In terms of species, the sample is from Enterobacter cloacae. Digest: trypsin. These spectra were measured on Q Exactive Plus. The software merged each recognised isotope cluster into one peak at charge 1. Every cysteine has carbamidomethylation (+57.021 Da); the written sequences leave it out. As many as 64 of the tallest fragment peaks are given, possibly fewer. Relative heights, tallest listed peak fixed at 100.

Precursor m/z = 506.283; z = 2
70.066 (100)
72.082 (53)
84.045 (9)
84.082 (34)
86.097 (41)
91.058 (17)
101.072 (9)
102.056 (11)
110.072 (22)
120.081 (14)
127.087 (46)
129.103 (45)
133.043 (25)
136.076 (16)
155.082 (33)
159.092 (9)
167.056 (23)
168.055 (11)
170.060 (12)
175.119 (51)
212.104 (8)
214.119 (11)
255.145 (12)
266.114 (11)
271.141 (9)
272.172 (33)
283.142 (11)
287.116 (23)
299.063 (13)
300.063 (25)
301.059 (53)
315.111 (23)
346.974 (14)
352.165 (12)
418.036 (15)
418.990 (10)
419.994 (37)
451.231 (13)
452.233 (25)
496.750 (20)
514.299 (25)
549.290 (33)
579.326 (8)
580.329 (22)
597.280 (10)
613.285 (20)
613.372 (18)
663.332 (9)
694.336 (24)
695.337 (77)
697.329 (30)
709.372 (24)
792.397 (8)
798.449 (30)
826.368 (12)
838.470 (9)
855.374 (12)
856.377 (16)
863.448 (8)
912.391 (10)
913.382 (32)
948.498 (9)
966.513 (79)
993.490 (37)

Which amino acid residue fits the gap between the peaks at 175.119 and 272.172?
Gap of 97.053 observed, consistent with residue mass 97.053 for proline (P).

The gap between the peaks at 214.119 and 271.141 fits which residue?
The separation is 57.022, consistent with glycine (G) at residue mass 57.021.

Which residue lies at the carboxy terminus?
Arginine [R].

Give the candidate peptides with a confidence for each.
VNGQVIEPR [0.99]

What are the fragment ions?
Imm-P (70.066) | Imm-V (72.082) | y1+ (175.119) | Imm-L/I (86.097) | y2+ (272.172) | y7+ (798.449) | y4+ (514.299) | y5+ (613.372) | y2-NH3+ (255.145) | Imm-E (102.056) | b2+ (214.119) | Imm-E-H2O (84.045) | b3+ (271.141) | Imm-Q (101.072)

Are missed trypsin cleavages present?
None were missed.

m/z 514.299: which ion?
m/z 514.299: y4+, the last 4 residues (IEPR), charge 1+.

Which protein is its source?
Pseudouridine synthase (rluF, A0A144RLP1), residues 54 to 62; number of other genes with the same peptide: 4.

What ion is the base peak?
m/z: 70.066 | Ion: Imm-P | Description: the immonium ion of proline